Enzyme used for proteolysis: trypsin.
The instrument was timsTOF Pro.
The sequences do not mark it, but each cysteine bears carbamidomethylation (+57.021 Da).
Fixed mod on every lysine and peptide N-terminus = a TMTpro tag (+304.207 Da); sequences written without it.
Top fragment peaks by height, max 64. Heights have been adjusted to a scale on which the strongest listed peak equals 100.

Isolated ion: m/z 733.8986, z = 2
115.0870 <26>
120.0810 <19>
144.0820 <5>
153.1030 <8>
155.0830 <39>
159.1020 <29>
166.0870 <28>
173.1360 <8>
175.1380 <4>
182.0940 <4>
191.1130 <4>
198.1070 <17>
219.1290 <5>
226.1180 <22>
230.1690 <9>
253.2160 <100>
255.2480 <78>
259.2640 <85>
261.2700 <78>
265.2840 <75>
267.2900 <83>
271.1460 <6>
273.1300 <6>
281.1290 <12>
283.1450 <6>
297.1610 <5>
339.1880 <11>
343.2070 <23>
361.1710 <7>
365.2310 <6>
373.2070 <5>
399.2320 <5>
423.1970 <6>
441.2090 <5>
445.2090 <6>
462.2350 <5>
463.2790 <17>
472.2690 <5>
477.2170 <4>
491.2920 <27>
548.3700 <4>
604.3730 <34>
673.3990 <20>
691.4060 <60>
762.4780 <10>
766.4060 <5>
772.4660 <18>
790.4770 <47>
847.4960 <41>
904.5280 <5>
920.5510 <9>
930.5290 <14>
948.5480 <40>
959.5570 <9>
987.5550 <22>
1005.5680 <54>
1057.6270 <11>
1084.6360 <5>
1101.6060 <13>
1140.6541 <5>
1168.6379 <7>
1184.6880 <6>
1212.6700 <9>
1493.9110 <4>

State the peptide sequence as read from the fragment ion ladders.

A precursor at m/z 733.8986 with charge 2+ means a neutral mass of 1465.783 Da.

b fragments, read from the N-terminus, starting with one proton (1.007):
b1 491.2920: +490.2847 = W with the terminal +304.21
b2 604.3730: +113.0810 = L/I
b3 691.4060: +87.0330 = S
b4 790.4770: +99.0710 = V
b5 847.4960: +57.0190 = G
b6 948.5480: +101.0520 = T
b7 1005.5680: +57.0200 = G
Mass difference, last b ion to MH+ minus H2O: 443.21 = residues not identified by this step

These singly charged ions give only part of the sequence: WLSVGTG<gap 443.21>. Any L could be I.

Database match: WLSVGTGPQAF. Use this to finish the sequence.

443.21 Da is PQAF, whose residues add up to 443.217.
Total: 1465.789 Da calculated, 1465.783 Da from the precursor.

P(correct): 99%
Peak identities:
mz,ion
120.0810,immonium F
166.0870,y1
445.2090,y4-17
462.2350,y4
491.2920,b1
604.3730,b2
673.3990,b3-18
691.4060,b3
762.4780,a4
772.4660,b4-18
790.4770,b4
847.4960,b5
920.5510,a6
930.5290,b6-18
948.5480,b6
987.5550,b7-18
1005.5680,b7
1212.6700,b9-18